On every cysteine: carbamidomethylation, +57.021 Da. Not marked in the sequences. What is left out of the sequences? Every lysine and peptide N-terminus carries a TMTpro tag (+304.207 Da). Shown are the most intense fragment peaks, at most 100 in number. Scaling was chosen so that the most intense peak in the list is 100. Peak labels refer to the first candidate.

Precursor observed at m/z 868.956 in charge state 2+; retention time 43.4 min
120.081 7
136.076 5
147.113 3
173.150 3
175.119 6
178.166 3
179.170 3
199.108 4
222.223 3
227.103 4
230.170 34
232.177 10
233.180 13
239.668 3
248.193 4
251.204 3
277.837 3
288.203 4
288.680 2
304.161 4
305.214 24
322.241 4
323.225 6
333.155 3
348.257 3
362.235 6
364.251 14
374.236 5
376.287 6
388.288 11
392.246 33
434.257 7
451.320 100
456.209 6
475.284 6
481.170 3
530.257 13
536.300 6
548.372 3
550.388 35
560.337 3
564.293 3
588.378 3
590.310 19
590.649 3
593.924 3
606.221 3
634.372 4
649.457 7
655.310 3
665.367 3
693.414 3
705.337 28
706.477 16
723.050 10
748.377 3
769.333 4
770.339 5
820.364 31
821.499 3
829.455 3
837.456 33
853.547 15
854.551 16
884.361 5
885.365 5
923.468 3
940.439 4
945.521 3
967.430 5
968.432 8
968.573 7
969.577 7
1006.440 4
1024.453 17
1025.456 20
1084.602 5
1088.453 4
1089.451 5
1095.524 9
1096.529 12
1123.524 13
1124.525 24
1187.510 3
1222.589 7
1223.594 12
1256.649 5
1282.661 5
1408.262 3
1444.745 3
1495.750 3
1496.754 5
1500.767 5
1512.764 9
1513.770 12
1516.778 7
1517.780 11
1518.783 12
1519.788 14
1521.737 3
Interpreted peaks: y1 +K (451.320), y2 +V (550.388), y3 +V (649.457), y4 +G (706.477), y5 +F (853.547), y6 +D (968.573), b1 +S (392.246), b4 +M[+15.9949]DD (769.333), b5 +D (884.361), b7 +FG (1088.453), b8 +V (1187.510), b2-CH4SO (475.284), b3-CH4SO (590.310), b4-CH4SO (705.337), b5-CH4SO (820.364), b6-CH4SO (967.430), b7-CH4SO (1024.453), b8-CH4SO (1123.524), b9-CH4SO (1222.589), a1 (364.251), Imm-F (120.081), intact tag (305.214), y5 M+1 (854.551), b5 M+1 (885.365), y6 M+1 (969.577), b7-CH4SO M+1 (1025.456)
Candidate sequences:
  SM[+15.9949]DDDFGVVK (99%)
Modifications: oxidation on M2
Bonds covered: 7 of 9
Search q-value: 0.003
Protein match: Dishevelled segment polarity protein 3 (Dvl3, D4ADV8)

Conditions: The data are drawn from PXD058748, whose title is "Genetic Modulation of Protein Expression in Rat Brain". Species of origin: Rattus norvegicus. Experimental condition: material: whole brain. Digestion of the proteins employed trypsin. Note that the data were acquired on Orbitrap Fusion with HCD fragmentation.